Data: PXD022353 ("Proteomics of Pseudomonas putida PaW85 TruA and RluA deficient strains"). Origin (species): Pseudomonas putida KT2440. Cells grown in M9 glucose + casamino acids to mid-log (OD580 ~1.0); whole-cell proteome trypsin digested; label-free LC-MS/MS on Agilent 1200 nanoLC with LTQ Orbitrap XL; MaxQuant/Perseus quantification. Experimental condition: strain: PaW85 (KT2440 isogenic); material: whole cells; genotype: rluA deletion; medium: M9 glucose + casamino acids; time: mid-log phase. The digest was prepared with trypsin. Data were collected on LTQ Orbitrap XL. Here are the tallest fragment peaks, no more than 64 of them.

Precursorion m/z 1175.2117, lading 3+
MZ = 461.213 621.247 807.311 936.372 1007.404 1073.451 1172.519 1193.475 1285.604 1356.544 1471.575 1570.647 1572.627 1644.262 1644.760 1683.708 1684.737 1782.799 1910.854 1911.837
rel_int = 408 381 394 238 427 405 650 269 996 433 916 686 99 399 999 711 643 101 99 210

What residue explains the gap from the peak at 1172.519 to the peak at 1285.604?
Difference 113.085, in line with leucine or isoleucine (L/I) (residue mass 113.084).

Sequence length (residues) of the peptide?
Number of residues: 31.

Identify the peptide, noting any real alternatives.
HVTDASFEADVLKAEGAVLVDYWAEWC(+57.02)GPC(+57.02)K
Probability: 99%
Runners-up: none found

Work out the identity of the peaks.
- 1644.76: y29++ 13C
- 1285.60: b12+
- 1471.58: y11+
- 1683.71: y13+
- 1570.65: y12+
- 1172.52: b11+
- 1356.54: y10+
- 1007.40: y8+
- 461.21: y4+
- 1073.45: b10+
- 1644.26: y29++
- 621.25: y5+
- 1193.48: y9+
- 936.37: y7+
- 1782.80: y14+
- 1910.85: y16+

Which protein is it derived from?
Thioredoxin (trxA, Q88CG6), residues 8 to 38.

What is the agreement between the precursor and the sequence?
Calculated m/z: 1175.2148; error: -2.6 ppm.